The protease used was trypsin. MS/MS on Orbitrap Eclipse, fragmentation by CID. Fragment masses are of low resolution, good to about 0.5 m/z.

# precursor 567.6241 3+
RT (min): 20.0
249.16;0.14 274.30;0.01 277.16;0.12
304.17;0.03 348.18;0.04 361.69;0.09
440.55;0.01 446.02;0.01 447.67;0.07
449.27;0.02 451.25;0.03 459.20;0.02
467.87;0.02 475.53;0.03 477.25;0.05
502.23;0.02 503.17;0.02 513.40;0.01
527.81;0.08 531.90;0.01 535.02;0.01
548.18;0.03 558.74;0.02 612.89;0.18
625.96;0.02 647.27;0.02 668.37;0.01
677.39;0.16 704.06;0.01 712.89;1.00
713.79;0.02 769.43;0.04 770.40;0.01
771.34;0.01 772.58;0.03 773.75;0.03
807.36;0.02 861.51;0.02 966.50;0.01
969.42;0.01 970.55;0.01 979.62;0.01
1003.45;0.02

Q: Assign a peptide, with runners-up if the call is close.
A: YLAEVAC[Carbamidomethyl]GDDRK[TMTpro] - 0.99

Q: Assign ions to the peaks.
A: 712.89 (y10²⁺), 612.89 (y8²⁺), 677.39 (y9²⁺), 249.16 (a2), 277.16 (b2), 361.69 (y3²⁺), 527.81 (y6²⁺), 447.67 (y5²⁺), 477.25 (b4), 348.18 (b3), 769.43 (y11²⁺), 451.25 (y1), 475.53 (y10³⁺), 304.17 (y2²⁺), 807.36 (b7)